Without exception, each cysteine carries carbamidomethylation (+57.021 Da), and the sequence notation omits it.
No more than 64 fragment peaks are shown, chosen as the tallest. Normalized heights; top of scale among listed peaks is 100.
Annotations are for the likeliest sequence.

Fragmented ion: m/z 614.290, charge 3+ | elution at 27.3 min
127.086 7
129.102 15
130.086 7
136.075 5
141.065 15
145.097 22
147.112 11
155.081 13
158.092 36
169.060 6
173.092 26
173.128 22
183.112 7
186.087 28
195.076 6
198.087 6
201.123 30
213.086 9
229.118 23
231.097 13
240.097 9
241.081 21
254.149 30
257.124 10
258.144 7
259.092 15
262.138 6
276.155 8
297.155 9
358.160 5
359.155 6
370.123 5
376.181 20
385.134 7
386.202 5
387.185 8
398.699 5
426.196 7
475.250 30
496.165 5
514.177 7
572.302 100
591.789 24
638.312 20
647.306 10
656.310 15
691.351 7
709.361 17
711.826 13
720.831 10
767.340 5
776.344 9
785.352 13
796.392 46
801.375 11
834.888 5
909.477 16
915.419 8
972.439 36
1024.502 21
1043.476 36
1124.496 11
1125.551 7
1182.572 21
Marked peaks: 129.102: y1-H2O, 130.086: y1-NH3, 145.097: a2, 147.112: y1, 155.081: b2-H2O, 173.092: b2, 173.128: TV-CO internal, 183.112: TV-H2O internal, 201.123: TV internal, 229.118: VE internal, 231.097: EE-CO internal, 241.081: EE-H2O internal, 254.149: b3-H2O, 258.144: y2-H2O, 259.092: EE internal, 276.155: y2, 297.155: PAQ internal, 358.160: VEE internal, 386.202: y3-H2O, 387.185: y3-NH3, 398.699: y7^2, 426.196: PAQE internal, 475.250: y4, 572.302: y5, 591.789: y11^2, 647.306: y12-H2O^2, 656.310: y12^2, 691.351: y6-H2O, 709.361: y6, 711.826: y13-H2O^2, 720.831: y13^2, 776.344: y14-H2O^2, 785.352: y14^2, 796.392: y7, 834.888: y15^2, 909.477: y8, 1024.502: y9, 1125.551: y10, 1182.572: y11
Interpretation: ATVEEEGTDISHPAQEK - 99%
PTMs: none
Molecular formula: C76H121N21O32
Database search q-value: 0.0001
Likely interfering peptide: NAAGNYYVNDK, charge 2, m/z 614.78; its peaks: 186.087: b2, 257.124: b3, 262.138: y2, 376.181: y3, 638.312: y5, 801.375: y6, 915.419: y7, 972.439: y8, 1043.476: y9

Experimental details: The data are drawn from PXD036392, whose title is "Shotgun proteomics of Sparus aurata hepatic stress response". Species: Sparus aurata. Sample conditions: material: liver; trial: overcrowding; time: 54 days. Digestion was done with trypsin. Measured on Q Exactive.